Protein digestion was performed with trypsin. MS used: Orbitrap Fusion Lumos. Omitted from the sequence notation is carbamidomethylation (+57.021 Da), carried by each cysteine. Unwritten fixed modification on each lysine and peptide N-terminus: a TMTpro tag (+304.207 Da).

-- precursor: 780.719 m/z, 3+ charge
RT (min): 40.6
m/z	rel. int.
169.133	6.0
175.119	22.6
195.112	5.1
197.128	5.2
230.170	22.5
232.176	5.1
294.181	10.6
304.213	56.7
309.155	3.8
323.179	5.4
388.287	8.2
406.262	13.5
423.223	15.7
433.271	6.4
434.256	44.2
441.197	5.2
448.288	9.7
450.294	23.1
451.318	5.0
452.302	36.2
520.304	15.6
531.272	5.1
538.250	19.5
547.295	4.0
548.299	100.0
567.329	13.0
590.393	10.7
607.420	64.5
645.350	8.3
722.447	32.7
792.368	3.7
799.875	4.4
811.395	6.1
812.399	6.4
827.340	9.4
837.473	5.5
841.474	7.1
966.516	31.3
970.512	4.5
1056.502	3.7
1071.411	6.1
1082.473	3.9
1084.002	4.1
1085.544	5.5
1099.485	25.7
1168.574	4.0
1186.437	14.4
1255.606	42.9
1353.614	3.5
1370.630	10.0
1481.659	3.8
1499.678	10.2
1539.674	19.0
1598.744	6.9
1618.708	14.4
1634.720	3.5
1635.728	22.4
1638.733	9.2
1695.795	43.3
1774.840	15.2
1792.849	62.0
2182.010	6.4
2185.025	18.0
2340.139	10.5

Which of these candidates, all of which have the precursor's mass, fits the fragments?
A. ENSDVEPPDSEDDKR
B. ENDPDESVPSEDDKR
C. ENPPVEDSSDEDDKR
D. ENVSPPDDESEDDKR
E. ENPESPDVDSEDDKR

ENPPVEDSSDEDDKR, option C.

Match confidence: 0.99
Matched peaks:
b2+	548.299
y2+	607.420
y13+	1792.849
y2++	304.213
b1+	434.256
y12+	1695.795
y8+	1255.606
y3+	722.447
y5+	966.516
y1+	175.119
PPVED internal	538.250
PPVE internal	423.223
a2+	520.304
y13-H2O+	1774.840
b12+	1618.708
a1+	406.262
y2-NH3+	590.393
PPV internal	294.181
precursor+	2340.139
y10+	1499.678
y9+	1370.630
b3+	645.350
b5+	841.474
y11+	1598.744
PV-CO internal	169.133
b7+	1085.544
y4+	837.473
PVED internal	441.197
PV internal	197.128
b2-NH3+	531.272
PP internal	195.112
b6+	970.512
y11++	799.875
y7+	1168.574
NPP internal	309.155
y10-H2O+	1481.659
y9-NH3+	1353.614